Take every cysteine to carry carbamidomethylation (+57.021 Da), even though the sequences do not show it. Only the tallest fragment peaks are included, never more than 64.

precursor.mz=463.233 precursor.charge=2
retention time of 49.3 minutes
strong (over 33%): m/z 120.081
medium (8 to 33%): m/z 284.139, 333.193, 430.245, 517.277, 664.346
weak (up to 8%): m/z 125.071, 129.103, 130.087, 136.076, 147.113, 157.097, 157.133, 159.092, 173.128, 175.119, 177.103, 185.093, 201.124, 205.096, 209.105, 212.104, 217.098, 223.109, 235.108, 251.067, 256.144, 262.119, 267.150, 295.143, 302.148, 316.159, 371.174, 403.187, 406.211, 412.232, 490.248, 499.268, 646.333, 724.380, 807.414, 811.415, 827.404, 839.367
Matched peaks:
ion	m/z
y1	147.113
y2	333.193
y3	430.245
y4	517.277
y5	664.346
y6	811.415
y6++	406.211
b3	262.119
y1-H2O	129.103
y1-NH3	130.087
y3-H2O	412.232
y4-H2O	499.268
y5-H2O	646.333
internal SP-CO	157.097
internal GF-CO	177.103
internal SP	185.093
internal GF	205.096
internal FS-H2O	217.098
internal FS	235.108
internal PW-CO	256.144
internal FF-CO	267.150
internal PW	284.139
internal FF	295.143
internal SPW	371.174
imm(F)	120.081
imm(W)	159.092
Call: GGFFSPWK [99%]
Modifications: none; Elemental formula: C47H60N10O10; Intensity explained: 90%; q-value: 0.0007; Protein: Membrane-associated guanylate kinase, WW and PDZ domain-containing protein 2 (MAGI2, Q86UL8); Protein positions: 682-689; Species: Homo sapiens; Residues the ladder does not order: none

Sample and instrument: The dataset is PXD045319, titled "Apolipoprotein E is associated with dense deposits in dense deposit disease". The analysed material came from Homo sapiens. Sample details: material: laser-microdissected glomeruli (FFPE kidney biopsy). Proteins were subjected to digestion with trypsin.